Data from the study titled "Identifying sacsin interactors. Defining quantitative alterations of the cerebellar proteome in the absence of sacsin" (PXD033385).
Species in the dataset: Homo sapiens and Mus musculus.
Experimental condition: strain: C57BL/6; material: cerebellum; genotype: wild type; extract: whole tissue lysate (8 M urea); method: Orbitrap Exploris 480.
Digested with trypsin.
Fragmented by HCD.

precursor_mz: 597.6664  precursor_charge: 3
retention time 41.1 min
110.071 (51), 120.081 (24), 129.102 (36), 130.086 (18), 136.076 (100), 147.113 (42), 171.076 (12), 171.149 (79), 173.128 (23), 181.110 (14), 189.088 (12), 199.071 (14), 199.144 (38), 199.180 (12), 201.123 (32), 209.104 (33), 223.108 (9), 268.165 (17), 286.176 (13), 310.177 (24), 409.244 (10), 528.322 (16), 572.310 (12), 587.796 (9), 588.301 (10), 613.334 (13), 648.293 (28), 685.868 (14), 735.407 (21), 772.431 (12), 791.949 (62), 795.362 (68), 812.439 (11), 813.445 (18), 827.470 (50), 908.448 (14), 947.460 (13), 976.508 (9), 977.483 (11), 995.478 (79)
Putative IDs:
1. HALVEADIAIQAERVR, probability 0.90
Error: -1.4 ppm; Share of listed intensity explained: 25%; Protein: Spectrin beta chain, non-erythrocytic 1 (Sptbn1, Q62261); Protein's organism: Mus musculus; Residues whose order the peaks leave open: E5-D7, I8-R16
Labelled peaks: 110.071 -> H immonium, 181.110 -> a2+, 209.104 -> b2+, 528.322 -> y9++, 572.310 -> b11-H2O++, 685.868 -> y12++, 735.407 -> y13++, 791.949 -> y14++, 827.470 -> y15++
Probable co-eluting peptide: VVSIFGNTGDGK, charge 2, m/z 597.31; its peaks: 147.113 -> y1+, 199.144 -> b2+, 286.176 -> b3+, 648.293 -> y7+, 795.362 -> y8+, 908.448 -> y9+, 995.478 -> y10+